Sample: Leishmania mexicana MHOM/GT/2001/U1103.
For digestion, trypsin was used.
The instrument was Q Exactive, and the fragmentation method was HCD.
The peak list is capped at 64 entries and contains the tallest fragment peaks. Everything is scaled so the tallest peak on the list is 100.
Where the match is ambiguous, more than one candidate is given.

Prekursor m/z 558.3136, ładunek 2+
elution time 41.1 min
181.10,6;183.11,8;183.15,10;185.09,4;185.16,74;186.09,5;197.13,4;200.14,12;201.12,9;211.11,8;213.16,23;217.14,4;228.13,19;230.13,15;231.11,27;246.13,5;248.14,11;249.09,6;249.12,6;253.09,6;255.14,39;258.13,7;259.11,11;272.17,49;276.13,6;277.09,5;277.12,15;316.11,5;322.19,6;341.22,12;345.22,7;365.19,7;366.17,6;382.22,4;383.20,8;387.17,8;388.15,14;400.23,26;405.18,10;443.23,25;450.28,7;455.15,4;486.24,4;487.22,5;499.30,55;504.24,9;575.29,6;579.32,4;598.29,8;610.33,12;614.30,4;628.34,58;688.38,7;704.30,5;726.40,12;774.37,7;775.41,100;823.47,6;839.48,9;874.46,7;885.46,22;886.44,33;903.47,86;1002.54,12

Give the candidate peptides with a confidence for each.
IVQFEVQPR (confident)

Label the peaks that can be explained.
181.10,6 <n/a>;183.11,8 <n/a>;183.15,10 <n/a>;185.09,4 <n/a>;185.16,74 <a2>;186.09,5 <n/a>;197.13,4 <n/a>;200.14,12 <int(VQ-CO)>;201.12,9 <n/a>;211.11,8 <n/a>;213.16,23 <b2>;217.14,4 <n/a>;228.13,19 <int(VQ)>;230.13,15 <n/a>;231.11,27 <n/a>;246.13,5 <n/a>;248.14,11 <int(QF-CO)>;249.09,6 <n/a>;249.12,6 <int(FE-CO)>;253.09,6 <n/a>;255.14,39 <y2-NH3>;258.13,7 <n/a>;259.11,11 <int(FE-H2O)>;272.17,49 <y2>;276.13,6 <int(QF)>;277.09,5 <n/a>;277.12,15 <int(FE)>;316.11,5 <n/a>;322.19,6 <n/a>;341.22,12 <b3>;345.22,7 <n/a>;365.19,7 <n/a>;366.17,6 <n/a>;382.22,4 <y3-H2O>;383.20,8 <y3-NH3>;387.17,8 <int(QFE-H2O)>;388.15,14 <n/a>;400.23,26 <y3>;405.18,10 <int(QFE)>;443.23,25 <y7-H2O++>;450.28,7 <n/a>;455.15,4 <n/a>;486.24,4 <n/a>;487.22,5 <n/a>;499.30,55 <y4>;504.24,9 <int(VQFE)>;575.29,6 <n/a>;579.32,4 <n/a>;598.29,8 <n/a>;610.33,12 <y5-H2O>;614.30,4 <n/a>;628.34,58 <y5>;688.38,7 <n/a>;704.30,5 <n/a>;726.40,12 <n/a>;774.37,7 <n/a>;775.41,100 <y6>;823.47,6 <n/a>;839.48,9 <n/a>;874.46,7 <n/a>;885.46,22 <y7-H2O>;886.44,33 <y7-NH3>;903.47,86 <y7>;1002.54,12 <y8>

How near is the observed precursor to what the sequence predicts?
The m/z should be 558.3140 in theory, so the error is -0.8 ppm.